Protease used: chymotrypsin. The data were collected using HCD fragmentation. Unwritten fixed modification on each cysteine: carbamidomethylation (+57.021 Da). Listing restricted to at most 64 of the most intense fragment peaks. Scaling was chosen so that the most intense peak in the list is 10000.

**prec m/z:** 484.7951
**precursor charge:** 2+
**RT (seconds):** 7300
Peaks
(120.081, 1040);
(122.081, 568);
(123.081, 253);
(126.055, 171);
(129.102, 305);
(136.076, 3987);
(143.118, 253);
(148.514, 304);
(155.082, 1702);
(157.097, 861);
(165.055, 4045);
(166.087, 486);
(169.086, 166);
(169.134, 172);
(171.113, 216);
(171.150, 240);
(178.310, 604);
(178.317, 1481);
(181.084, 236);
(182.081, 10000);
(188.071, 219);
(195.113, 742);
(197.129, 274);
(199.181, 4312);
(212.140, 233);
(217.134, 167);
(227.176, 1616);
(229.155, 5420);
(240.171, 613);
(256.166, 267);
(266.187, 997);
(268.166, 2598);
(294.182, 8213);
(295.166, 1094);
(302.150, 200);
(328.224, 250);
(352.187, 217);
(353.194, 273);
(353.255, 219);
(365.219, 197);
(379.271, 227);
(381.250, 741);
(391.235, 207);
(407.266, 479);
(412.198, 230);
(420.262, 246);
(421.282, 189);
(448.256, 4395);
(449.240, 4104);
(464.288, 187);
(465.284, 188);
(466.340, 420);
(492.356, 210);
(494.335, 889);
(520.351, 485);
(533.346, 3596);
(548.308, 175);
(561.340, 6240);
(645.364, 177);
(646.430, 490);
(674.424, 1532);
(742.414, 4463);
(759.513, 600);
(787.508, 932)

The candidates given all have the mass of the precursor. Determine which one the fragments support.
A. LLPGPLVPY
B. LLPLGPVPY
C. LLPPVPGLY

Answer: C

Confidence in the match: confident, 99%
Ions assigned: {"182.08": "y1", "294.18": "internal PPV", "561.34": "internal PPVPGL", "742.41": "y7", "448.26": "internal PPVPG", "199.18": "a2", "449.24": "y4", "136.08": "Y immonium", "268.17": "internal PGL", "227.18": "b2", "674.42": "b7", "295.17": "y2", "787.51": "b8", "759.51": "a8", "646.43": "a7", "520.35": "b5", "407.27": "internal LPPV", "352.19": "y3", "492.36": "a5", "391.24": "internal PPVP", "421.28": "b4", "464.29": "internal PVPGL", "645.36": "y6", "548.31": "y5"}